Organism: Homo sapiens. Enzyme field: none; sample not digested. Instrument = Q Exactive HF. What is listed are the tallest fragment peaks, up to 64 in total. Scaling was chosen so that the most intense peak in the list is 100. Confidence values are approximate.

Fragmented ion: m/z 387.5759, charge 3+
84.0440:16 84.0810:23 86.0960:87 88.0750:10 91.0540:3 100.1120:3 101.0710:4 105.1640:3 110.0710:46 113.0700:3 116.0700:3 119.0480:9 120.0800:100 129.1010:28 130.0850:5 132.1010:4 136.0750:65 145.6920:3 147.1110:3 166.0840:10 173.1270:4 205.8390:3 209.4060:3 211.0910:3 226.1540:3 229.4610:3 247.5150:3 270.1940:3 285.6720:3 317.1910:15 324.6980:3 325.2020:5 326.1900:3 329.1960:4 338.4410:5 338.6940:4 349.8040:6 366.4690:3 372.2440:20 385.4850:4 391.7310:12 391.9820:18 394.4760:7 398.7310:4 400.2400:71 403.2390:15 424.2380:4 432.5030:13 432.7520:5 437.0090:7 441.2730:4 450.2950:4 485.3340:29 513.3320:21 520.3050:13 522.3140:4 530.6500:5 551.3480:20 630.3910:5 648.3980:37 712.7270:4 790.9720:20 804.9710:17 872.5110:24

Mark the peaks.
{"147.1110": "y(1)", "450.2950": "y(3)", "551.3480": "y(4)", "648.3980": "y(5)", "324.6980": "y(5)++", "329.1960": "b(3)", "400.2400": "b(4)", "513.3320": "b(5)", "130.0850": "y(1)-NH3", "630.3910": "y(5)-H2O", "372.2440": "y(6)-H2O++", "485.3340": "a(5)", "84.0810": "imm K-NH3", "86.0960": "imm L/I", "120.0800": "imm F"}

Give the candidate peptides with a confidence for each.
1. RTAALPTFRK (confident)

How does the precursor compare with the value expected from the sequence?
The computed m/z is 387.5681; the error is therefore +20.0 ppm.

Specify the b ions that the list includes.
b3, b4 and b5.